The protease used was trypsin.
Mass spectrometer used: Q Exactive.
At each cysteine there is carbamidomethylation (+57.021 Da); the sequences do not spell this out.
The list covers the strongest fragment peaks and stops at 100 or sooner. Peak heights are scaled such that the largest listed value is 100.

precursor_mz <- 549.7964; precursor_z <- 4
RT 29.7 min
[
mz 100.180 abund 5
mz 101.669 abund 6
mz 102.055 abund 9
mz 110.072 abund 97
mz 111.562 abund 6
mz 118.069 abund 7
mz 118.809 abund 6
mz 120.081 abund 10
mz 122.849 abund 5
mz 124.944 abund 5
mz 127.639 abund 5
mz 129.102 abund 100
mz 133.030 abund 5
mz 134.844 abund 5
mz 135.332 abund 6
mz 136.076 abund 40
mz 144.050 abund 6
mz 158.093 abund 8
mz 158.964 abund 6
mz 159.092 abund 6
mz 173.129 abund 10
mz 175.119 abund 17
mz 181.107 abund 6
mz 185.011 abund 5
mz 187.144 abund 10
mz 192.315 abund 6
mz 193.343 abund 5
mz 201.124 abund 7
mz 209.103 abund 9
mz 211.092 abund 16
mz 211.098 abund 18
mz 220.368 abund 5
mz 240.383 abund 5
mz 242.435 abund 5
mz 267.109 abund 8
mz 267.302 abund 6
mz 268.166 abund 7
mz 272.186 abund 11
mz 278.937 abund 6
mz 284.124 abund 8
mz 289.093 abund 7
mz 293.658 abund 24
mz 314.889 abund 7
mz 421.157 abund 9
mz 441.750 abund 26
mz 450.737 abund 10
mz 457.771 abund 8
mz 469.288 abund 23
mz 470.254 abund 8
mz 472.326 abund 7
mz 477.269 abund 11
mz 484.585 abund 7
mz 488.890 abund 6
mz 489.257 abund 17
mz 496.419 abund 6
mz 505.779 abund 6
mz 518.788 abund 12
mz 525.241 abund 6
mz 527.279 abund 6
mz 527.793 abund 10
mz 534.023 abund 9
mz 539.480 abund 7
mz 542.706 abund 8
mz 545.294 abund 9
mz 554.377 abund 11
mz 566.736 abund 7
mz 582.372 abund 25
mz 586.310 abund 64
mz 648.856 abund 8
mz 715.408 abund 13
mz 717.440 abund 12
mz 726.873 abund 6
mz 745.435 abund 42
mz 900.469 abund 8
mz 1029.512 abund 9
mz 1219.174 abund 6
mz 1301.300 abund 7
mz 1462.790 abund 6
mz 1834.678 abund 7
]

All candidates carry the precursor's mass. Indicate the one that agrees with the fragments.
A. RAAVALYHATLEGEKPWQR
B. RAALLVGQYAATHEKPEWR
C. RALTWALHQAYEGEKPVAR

Option A, RAAVALYHATLEGEKPWQR. Matched b and y fragment ions: 15 for A, 1 for B and 1 for C.

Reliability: 0.99
Peak labels:
175.119,y1
489.257,y3
586.310,y4
293.658,y4^2
900.469,y7
450.737,y7^2
1029.512,y8
484.585,y12^3
469.288,b5
582.372,b6
745.435,b7
441.750,b8^2
477.269,b9^2
527.793,b10^2
648.856,b12^2
158.093,y1-NH3
518.788,b10-H2O^2
554.377,a6
717.440,a7
545.294,p-H2O^4
181.107,int. HA-CO
209.103,int. HA
102.055,immonium E
110.072,immonium H
136.076,immonium Y
159.092,immonium W